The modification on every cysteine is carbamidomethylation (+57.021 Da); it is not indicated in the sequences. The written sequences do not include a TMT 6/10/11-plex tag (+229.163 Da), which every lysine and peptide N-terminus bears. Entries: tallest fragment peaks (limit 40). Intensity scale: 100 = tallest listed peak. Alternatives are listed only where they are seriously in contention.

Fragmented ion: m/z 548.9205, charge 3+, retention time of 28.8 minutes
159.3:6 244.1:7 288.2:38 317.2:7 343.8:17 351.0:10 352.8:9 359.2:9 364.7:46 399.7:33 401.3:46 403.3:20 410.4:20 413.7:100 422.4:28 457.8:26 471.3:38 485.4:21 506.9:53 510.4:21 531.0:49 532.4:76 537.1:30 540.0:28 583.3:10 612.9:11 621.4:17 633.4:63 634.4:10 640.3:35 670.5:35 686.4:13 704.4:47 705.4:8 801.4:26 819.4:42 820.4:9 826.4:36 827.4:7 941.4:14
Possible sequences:
* SS[+79.9663]VGWDATEDLR (0.50)
* S[+79.9663]SVGWDATEDLR (0.45)
From protein: Rho GTPase-activating protein 25 (ARHGAP25, P42331) | Protein's organism: Homo sapiens
Fragment ions for the first candidate:
532.4  y4
633.4  y5
506.9  b7²⁺
704.4  y6
819.4  y7
288.2  y2
471.3  b6²⁺
826.4  b5
640.3  b4
670.5  b10-H2O²⁺
422.4  b6-H3PO4²⁺
801.4  y7-H2O
457.8  b7-H3PO4²⁺
485.4  b3-H3PO4
410.4  y7²⁺
403.3  y3
343.8  y6-H2O²⁺
941.4  b6
686.4  y6-H2O
612.9  b9-H2O²⁺
583.3  b3
634.4  y5 M+1
352.8  y6²⁺
820.4  y7 M+1
705.4  y6 M+1
827.4  b5 M+1
317.2  b1

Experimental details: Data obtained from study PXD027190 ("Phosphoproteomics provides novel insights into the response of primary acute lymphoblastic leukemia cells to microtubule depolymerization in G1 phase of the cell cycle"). Derived from Homo sapiens. Conditions of this sample: strain: ALL-5 primary acute lymphoblastic leukemia cells; material: cells (G1 phase, elutriated); health: acute lymphoblastic leukemia; medium: Iscove's Modified Dulbecco's Medium with supplements; extract: phosphopeptide enriched (TiO2 and Fe-NTA). The proteins underwent trypsin digestion. Note that the instrument was Orbitrap Fusion Lumos. Low-resolution MS/MS; allow 0.5 m/z on fragment masses.